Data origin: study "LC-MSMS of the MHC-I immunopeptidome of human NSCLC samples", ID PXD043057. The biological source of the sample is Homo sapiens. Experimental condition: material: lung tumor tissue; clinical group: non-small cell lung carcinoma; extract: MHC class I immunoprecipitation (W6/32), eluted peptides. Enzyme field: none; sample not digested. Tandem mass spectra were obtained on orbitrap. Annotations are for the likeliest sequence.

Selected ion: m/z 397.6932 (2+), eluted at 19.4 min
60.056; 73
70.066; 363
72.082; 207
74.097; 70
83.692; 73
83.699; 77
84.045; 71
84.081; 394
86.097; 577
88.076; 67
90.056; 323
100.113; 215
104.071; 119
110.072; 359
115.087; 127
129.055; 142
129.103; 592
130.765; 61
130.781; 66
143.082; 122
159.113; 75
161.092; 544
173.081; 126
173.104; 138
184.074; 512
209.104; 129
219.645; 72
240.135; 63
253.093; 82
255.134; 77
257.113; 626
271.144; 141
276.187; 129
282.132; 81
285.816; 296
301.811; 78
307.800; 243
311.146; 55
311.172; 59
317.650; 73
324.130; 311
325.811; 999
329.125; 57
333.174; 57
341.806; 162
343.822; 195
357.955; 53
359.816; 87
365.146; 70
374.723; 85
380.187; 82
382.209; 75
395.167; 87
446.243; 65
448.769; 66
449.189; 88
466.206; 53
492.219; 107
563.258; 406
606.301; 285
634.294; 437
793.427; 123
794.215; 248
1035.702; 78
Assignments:
90.06 y1
161.09 y2
209.10 b2
324.13 b3
492.22 b5
563.26 b6
282.13 b6++
634.29 b7
317.65 b7++
143.08 y2-H2O
606.30 a7
240.14 int. PAA
311.17 int. PAAA
382.21 int. PAAAA
70.07 imm(P)
110.07 imm(H)
Ranked matches:
- AHDPAAAAA | 95%
PTMs: none; Calculated monoisotopic mass: 793.3719 Da; Precursor error: -0.0 ppm; Matched intensity: 31%; Bonds covered: 6 of 8; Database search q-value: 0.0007; Measured neutral mass: 793.372 Da; Residues whose order the peaks leave open: A1-H2, P4-A5